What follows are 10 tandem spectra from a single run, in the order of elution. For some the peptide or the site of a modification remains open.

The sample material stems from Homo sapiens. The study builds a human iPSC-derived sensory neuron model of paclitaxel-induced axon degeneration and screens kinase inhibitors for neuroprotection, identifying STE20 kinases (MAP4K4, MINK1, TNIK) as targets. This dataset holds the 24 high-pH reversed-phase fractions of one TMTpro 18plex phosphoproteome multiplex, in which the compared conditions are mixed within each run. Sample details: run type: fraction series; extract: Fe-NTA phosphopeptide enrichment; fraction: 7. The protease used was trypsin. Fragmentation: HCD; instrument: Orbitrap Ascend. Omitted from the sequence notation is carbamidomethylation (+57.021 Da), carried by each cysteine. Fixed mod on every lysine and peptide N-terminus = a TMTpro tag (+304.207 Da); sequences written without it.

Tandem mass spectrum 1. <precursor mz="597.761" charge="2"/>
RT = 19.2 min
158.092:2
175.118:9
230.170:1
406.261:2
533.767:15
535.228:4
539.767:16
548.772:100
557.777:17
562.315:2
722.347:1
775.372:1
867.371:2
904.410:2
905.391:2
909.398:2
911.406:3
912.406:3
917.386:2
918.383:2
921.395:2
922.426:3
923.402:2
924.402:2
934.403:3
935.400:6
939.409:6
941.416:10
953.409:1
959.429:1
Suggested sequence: TSS[Phospho]CAER [50%]; alternatively TS[Phospho]SCAER [45%]
The peaks do not settle the modification site.
Ions assigned (best match): 158.092 -> y1-NH3, 175.118 -> y1, 406.261 -> b1, 535.228 -> y4, 548.772 -> prec-H3PO4++, 562.315 -> b3-H3PO4, 722.347 -> b4-H3PO4, 922.426 -> b6-H3PO4

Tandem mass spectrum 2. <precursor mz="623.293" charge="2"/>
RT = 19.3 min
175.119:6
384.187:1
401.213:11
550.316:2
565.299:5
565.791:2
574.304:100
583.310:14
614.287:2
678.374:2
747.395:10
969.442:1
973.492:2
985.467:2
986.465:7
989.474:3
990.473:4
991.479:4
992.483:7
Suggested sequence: SSAQS[Phospho]PER [99%]
Ions assigned: 175.119 -> y1, 384.187 -> y3-NH3, 401.213 -> y3, 550.316 -> b3, 574.304 -> prec-H3PO4++, 614.287 -> prec-H2O++, 678.374 -> b4, 747.395 -> b5-H3PO4, 973.492 -> b7-H3PO4

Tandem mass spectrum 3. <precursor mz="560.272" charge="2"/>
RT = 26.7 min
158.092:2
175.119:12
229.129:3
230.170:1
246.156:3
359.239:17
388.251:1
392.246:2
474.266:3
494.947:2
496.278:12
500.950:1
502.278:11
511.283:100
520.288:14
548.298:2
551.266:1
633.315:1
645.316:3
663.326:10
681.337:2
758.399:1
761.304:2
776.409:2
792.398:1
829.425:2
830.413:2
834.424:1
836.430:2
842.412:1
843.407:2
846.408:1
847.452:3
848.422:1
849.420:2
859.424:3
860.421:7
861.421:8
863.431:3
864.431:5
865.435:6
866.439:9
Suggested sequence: SSS[Phospho]DIAR [40%]; alternatively SSS[Phospho]DLAR [40%]; alternatively SS[Phospho]SDIAR [20%]
Ions assigned (best match): 158.092 -> y1-NH3, 175.119 -> y1, 229.129 -> y2-NH3, 246.156 -> y2, 359.239 -> y3, 392.246 -> b1, 474.266 -> y4, 511.283 -> prec-H3PO4++, 548.298 -> b3-H3PO4, 551.266 -> prec-H2O++, 663.326 -> b4-H3PO4, 761.304 -> b4, 776.409 -> b5-H3PO4, 847.452 -> b6-H3PO4

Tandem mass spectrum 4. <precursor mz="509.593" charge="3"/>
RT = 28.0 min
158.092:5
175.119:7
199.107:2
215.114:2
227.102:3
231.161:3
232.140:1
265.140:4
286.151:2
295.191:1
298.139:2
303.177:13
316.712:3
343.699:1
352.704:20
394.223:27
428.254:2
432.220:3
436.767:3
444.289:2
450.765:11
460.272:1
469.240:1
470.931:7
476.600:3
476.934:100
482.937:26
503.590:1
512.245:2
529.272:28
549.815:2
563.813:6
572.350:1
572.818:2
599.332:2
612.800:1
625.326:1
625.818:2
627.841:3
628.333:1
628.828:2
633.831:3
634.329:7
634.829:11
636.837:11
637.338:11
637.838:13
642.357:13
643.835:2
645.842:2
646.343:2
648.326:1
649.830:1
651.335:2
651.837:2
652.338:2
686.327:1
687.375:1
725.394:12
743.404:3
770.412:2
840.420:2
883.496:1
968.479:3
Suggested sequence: RQDT[Phospho]LPEAGR [99%]
Ions assigned: 158.092 -> y1-NH3, 175.119 -> y1, 199.107 -> int. PE-CO, 215.114 -> y2-NH3, 227.102 -> int. PE, 231.161 -> b1++, 232.140 -> y2, 265.140 -> y5++, 286.151 -> y3-NH3, 295.191 -> b2++, 298.139 -> int. PEA, 303.177 -> y3, 343.699 -> b3-H2O++, 352.704 -> b3++, 394.223 -> b4-H3PO4++, 432.220 -> y4, 450.765 -> b5-H3PO4++, 476.934 -> prec-H3PO4+++, 503.590 -> prec-H2O+++, 512.245 -> y5-NH3, 529.272 -> y5, 563.813 -> b7-H3PO4++, 572.350 -> b2-NH3, 599.332 -> b8-H3PO4++, 612.800 -> b7++, 625.326 -> y6-NH3, 627.841 -> b9-H3PO4++, 642.357 -> y6, 687.375 -> b3-NH3, 725.394 -> y7-H3PO4, 840.420 -> y8-H3PO4, 968.479 -> y9-H3PO4

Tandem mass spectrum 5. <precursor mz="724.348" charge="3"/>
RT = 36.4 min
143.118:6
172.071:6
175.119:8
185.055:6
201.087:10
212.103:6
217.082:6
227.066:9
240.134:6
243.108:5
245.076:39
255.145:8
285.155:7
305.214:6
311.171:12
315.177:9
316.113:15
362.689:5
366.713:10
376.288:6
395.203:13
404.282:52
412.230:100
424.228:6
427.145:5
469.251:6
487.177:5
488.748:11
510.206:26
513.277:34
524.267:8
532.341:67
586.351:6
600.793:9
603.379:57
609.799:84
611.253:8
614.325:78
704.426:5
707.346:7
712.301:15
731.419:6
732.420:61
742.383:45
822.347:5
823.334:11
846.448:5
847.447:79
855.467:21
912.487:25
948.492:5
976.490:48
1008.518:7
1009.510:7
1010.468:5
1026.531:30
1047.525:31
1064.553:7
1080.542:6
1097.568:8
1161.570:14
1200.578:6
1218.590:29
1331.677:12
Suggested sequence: VQAEDEANGLQTTPAS[Phospho]R [99%]
Ions assigned: 172.071 -> int. NG, 175.119 -> y1, 201.087 -> int. AE, 217.082 -> int. ED-CO, 227.066 -> int. ED-H2O, 243.108 -> int. ANG, 245.076 -> int. ED, 285.155 -> int. NGL, 305.214 -> whole tag, 315.177 -> y3-H3PO4, 316.113 -> int. AED, 376.288 -> a1, 404.282 -> b1, 412.230 -> y4-H3PO4, 510.206 -> y4, 513.277 -> y5-H3PO4, 532.341 -> b2, 586.351 -> b3-NH3, 603.379 -> b3, 611.253 -> y5, 614.325 -> y6-H3PO4, 704.426 -> a4, 712.301 -> y6, 732.420 -> b4, 742.383 -> y7-H3PO4, 822.347 -> y7-H2O, 823.334 -> y7-NH3, 847.447 -> b5, 855.467 -> y8-H3PO4, 912.487 -> y9-H3PO4, 948.492 -> a6, 976.490 -> b6, 1010.468 -> y9, 1026.531 -> y10-H3PO4, 1047.525 -> b7, 1097.568 -> y11-H3PO4, 1161.570 -> b8, 1200.578 -> b9-H2O, 1218.590 -> b9, 1331.677 -> b10

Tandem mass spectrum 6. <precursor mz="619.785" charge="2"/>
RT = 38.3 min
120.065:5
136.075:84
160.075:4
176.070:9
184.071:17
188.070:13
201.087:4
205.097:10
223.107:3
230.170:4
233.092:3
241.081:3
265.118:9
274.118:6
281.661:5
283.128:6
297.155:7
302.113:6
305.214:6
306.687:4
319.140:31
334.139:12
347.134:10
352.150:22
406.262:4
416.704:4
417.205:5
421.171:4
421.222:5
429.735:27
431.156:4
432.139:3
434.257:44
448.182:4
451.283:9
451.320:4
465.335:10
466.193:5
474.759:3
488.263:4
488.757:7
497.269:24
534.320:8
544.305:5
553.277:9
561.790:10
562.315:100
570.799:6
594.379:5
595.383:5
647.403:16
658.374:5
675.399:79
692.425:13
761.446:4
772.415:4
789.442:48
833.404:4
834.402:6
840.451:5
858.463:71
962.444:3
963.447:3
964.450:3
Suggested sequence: EQLNS[Phospho]YT [98%]
Ions assigned: 120.065 -> y1, 136.075 -> Y immonium, 265.118 -> y2-H2O, 283.128 -> y2, 305.214 -> whole tag, 352.150 -> y3-H3PO4, 406.262 -> a1, 434.257 -> b1, 466.193 -> y4-H3PO4, 534.320 -> a2, 544.305 -> b2-H2O, 562.315 -> b2, 570.799 -> prec-H3PO4++, 647.403 -> a3, 658.374 -> b3-NH3, 675.399 -> b3, 761.446 -> a4, 772.415 -> b4-NH3, 789.442 -> b4, 858.463 -> b5-H3PO4

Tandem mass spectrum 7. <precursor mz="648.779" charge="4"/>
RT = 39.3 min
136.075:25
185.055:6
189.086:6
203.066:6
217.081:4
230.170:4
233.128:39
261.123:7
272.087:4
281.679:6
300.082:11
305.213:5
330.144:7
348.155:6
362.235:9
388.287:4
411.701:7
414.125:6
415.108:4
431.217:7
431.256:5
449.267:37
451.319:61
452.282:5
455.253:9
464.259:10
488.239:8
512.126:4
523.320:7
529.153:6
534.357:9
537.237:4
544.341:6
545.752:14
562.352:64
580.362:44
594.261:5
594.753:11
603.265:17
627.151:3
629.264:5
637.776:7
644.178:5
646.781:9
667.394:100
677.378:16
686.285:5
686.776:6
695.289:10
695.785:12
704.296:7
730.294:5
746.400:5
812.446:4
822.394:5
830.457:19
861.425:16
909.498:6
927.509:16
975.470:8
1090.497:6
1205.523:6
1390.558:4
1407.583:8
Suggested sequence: GSLDS[Phospho]DNDDSDCPYSEK [99%]
Ions assigned: 136.075 -> Y immonium, 185.055 -> int. DS-H2O, 189.086 -> int. SE-CO, 203.066 -> int. DS, 217.081 -> int. SE, 233.128 -> int. PY-CO, 261.123 -> int. PY, 281.679 -> y2-H2O++, 305.213 -> whole tag, 330.144 -> int. PYS-H2O, 348.155 -> int. PYS, 362.235 -> b1, 431.256 -> b2-H2O, 449.267 -> b2, 451.319 -> y1, 455.253 -> y5-H2O++, 464.259 -> y5++, 534.357 -> a3, 544.341 -> b3-H2O, 562.352 -> b3, 580.362 -> y2, 667.394 -> y3, 677.378 -> b4, 746.400 -> b5-H3PO4, 812.446 -> y4-H2O, 830.457 -> y4, 861.425 -> b6-H3PO4, 909.498 -> y5-H2O, 927.509 -> y5, 975.470 -> b7-H3PO4, 1090.497 -> b8-H3PO4, 1205.523 -> b9-H3PO4, 1407.583 -> b11-H3PO4

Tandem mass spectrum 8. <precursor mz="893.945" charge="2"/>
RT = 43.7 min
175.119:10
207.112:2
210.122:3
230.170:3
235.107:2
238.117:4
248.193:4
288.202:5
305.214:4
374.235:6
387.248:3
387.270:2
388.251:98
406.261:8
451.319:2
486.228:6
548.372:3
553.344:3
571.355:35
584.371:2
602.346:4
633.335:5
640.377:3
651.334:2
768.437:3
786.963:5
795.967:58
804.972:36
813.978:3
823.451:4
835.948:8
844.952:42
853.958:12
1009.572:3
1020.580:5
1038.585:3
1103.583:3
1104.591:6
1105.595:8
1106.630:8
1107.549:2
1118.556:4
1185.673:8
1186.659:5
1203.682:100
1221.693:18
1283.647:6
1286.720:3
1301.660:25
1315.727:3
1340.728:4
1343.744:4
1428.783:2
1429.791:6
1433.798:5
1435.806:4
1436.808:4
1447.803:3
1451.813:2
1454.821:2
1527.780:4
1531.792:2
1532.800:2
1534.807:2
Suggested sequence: T[Phospho]PPLQQS[Phospho]PSVIR [98%]
Ions assigned: 175.119 -> y1, 288.202 -> y2, 305.214 -> whole tag, 387.270 -> y3, 486.228 -> b1, 553.344 -> y5-H2O, 571.355 -> y5, 602.346 -> y11-H3PO4++, 640.377 -> y6-H3PO4, 651.334 -> y11++, 768.437 -> y7-H3PO4, 844.952 -> prec-H3PO4++, 1009.572 -> y9-H3PO4, 1106.630 -> y10-H3PO4, 1107.549 -> y9, 1118.556 -> b7-H3PO4, 1203.682 -> y11-H3PO4, 1283.647 -> y11-H2O, 1301.660 -> y11

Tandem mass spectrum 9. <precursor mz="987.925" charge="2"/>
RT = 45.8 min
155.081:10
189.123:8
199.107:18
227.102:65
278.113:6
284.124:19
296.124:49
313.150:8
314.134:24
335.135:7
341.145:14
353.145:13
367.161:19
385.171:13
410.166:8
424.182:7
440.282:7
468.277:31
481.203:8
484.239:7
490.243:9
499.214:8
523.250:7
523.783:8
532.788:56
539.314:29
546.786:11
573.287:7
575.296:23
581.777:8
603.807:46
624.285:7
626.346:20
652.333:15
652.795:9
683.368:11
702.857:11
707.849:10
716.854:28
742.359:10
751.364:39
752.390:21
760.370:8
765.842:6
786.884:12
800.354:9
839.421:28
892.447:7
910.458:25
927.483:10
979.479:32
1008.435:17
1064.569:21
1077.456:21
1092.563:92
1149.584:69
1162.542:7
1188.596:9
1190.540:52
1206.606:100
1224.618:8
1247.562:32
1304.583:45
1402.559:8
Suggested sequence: YASGS[Phospho]SAS[Phospho]LGGPESAVA [75%]; alternatively YASGSS[Phospho]AS[Phospho]LGGPESAVA [20%]
The peaks do not settle the modification site.
Ions assigned (best match): 189.123 -> y2, 284.124 -> int. GPE, 296.124 -> int. PES-H2O, 314.134 -> int. PES, 341.145 -> int. GGPE, 385.171 -> int. PESA, 440.282 -> a1, 468.277 -> b1, 484.239 -> int. PESAV, 539.314 -> b2, 573.287 -> y6, 626.346 -> b3, 683.368 -> b4, 752.390 -> b5-H3PO4, 839.421 -> b6-H3PO4, 910.458 -> b7-H3PO4, 1008.435 -> b7, 1077.456 -> b8-H3PO4, 1190.540 -> b9-H3PO4, 1247.562 -> b10-H3PO4, 1304.583 -> b11-H3PO4, 1402.559 -> b11

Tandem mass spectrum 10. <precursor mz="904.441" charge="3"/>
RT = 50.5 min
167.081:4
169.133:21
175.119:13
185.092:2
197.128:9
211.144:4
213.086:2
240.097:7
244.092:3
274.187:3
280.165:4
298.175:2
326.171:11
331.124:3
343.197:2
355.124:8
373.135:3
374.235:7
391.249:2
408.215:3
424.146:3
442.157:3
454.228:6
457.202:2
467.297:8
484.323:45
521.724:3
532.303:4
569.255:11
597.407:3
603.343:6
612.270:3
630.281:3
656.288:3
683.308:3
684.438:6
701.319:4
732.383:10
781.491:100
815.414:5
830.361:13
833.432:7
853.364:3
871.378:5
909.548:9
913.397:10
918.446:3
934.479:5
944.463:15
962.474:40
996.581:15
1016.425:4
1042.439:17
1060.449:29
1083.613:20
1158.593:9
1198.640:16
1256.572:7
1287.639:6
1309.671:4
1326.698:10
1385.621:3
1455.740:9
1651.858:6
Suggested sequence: S[Phospho]GTAETEPVEQDSSQPSLPLVR [98%]
Ions assigned: 167.081 -> int. PS-H2O, 169.133 -> int. PV-CO, 175.119 -> y1, 185.092 -> int. PS, 197.128 -> int. PV, 211.144 -> int. LP, 244.092 -> int. QD, 274.187 -> y2, 280.165 -> int. PSL-H2O, 298.175 -> int. PSL, 326.171 -> int. EPV, 331.124 -> int. QDS, 355.124 -> int. EQD-H2O, 373.135 -> int. EQD, 391.249 -> y7++, 454.228 -> int. PVEQ, 467.297 -> y4-NH3, 484.323 -> y4, 532.303 -> b3-H3PO4, 569.255 -> int. PVEQD, 597.407 -> y5, 603.343 -> b4-H3PO4, 612.270 -> b3-H2O, 630.281 -> b3, 656.288 -> int. PVEQDS, 683.308 -> b4-H2O, 684.438 -> y6, 701.319 -> b4, 732.383 -> b5-H3PO4, 781.491 -> y7, 830.361 -> b5, 833.432 -> b6-H3PO4, 909.548 -> y8, 913.397 -> b6-H2O, 962.474 -> b7-H3PO4, 996.581 -> y9, 1042.439 -> b7-H2O, 1060.449 -> b7, 1083.613 -> y10, 1158.593 -> b9-H3PO4, 1198.640 -> y11, 1256.572 -> b9, 1287.639 -> b10-H3PO4, 1309.671 -> y12-NH3, 1326.698 -> y12, 1385.621 -> b10, 1455.740 -> y13, 1651.858 -> y15